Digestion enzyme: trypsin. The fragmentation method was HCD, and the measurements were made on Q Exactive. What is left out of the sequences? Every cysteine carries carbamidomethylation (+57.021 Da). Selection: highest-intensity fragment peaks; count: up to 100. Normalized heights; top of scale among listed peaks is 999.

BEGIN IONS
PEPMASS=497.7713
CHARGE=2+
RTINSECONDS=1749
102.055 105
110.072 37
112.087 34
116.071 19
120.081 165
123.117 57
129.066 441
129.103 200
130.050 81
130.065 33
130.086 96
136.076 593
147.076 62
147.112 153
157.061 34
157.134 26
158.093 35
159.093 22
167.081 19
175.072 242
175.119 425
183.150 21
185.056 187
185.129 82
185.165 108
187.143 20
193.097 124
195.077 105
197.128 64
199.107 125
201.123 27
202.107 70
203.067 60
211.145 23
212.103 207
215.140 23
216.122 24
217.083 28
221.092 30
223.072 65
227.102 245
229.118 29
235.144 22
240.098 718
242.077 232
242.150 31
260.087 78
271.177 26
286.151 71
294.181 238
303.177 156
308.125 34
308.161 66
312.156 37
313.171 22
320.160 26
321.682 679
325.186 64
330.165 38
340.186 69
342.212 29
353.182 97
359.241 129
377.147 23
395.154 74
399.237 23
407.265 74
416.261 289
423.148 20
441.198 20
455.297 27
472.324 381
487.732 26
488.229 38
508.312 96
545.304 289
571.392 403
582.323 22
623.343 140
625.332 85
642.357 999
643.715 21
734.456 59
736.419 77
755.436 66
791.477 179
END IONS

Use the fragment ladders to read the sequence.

The precursor appears at m/z 497.7713 with charge 2+; its neutral mass is 993.528 Da.

y series (read from the C-terminus; start 19.018, water plus a proton):
y1 175.119: +156.101 = R
y2 303.177: +128.058 = Q
y3 416.261: +113.084 = L/I
y4 545.304: +129.043 = E
y5 642.357: +97.053 = P
y6 755.436: +113.079 = L/I
Delta (MH+ - last y): 239.10 = a gap that this step does not resolve

b fragments, read from the N-terminus, starting with one proton (1.007):
b? 240.098: +239.091 = a gap that this step does not resolve
b? 353.182: +113.084 = L/I

Putting the steps together: (239.091 Da)LPELQR. This is not a full sequence. L stands for leucine or isoleucine, which have the same mass.

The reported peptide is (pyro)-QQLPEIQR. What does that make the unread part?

The gap of 239.091 is (pyro)-QQ, calculated 239.091.
The peptide's calculated mass is 993.524 Da.

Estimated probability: 0.99
Identified fragments: immonium E at 102.055; immonium R-NH3 at 112.087; y1-NH3 at 158.093; y1 at 175.119; a2 at 212.103; b2-NH3 at 223.072; b2 at 240.098; y2-NH3 at 286.151; y2 at 303.177; y5-NH3²⁺ at 313.171; y5²⁺ at 321.682; a3 at 325.186; internal LPE at 340.186; b3 at 353.182; y3-NH3 at 399.237; y3 at 416.261; y4 at 545.304; y5-NH3 at 625.332; y5 at 642.357; y6 at 755.436